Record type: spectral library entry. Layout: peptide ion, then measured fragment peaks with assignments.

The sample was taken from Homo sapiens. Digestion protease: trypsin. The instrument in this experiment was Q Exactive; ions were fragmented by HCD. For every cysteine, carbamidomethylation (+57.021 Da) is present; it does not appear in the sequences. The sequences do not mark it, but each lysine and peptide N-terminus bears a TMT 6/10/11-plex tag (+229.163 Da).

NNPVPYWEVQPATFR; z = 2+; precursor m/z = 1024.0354
110.072 = 0.12; 136.075 = 0.11 (imm. Y); 138.055 = 0.07; 159.092 = 0.11 (imm. W);
173.150 = 0.06; 175.119 = 0.19 (y1); 188.160 = 0.07; 230.170 = 0.75 (tag ion);
233.129 = 0.10 (int. PY-CO); 248.181 = 0.07; 261.124 = 0.09 (int. PY); 316.131 = 0.06 (int. WE);
316.218 = 0.17 (a1); 322.189 = 0.06 (y2); 344.213 = 0.59 (b1); 376.277 = 0.14;
413.237 = 0.07; 430.261 = 0.42 (a2); 433.300 = 0.06; 441.229 = 0.11 (b2-NH3);
447.204 = 0.10 (int. PYW); 457.251 = 0.06; 458.256 = 0.99 (b2); 547.308 = 0.06;
555.309 = 0.58 (b3); 561.355 = 0.10; 574.299 = 0.17 (y5-NH3); 576.245 = 0.26 (int. PYWE);
591.326 = 0.26 (y5); 609.355 = 0.10; 626.383 = 0.52 (a4); 637.352 = 0.15 (b4-NH3);
654.378 = 0.80 (b4); 675.318 = 0.11 (int. PYWEV); 677.363 = 0.06; 703.414 = 0.07;
719.382 = 0.08 (y6); 803.370 = 0.10 (int. PYWEVQ); 803.496 = 0.06; 818.451 = 0.21 (y7);
840.424 = 0.06; 886.525 = 0.11; 904.542 = 0.09; 905.533 = 0.07;
914.499 = 0.12 (b6); 947.492 = 0.08 (y8); 967.526 = 0.06; 985.586 = 0.08;
1015.531 = 0.13 (precursor-NH3^2); 1054.521 = 0.06; 1100.562 = 0.06 (b7); 1133.587 = 0.13 (y9);
1229.621 = 0.09 (b8); 1296.627 = 0.08 (y10); 1349.641 = 0.06; 1376.650 = 0.07 (y11-NH3);
1393.693 = 1.00 (y11); 1492.780 = 0.07; 1589.815 = 0.36 (y13); 1703.855 = 0.08 (y14);
1817.875 = 0.06; 1889.938 = 0.11; 1890.951 = 0.17; 1893.924 = 0.11
ID confidence: 99%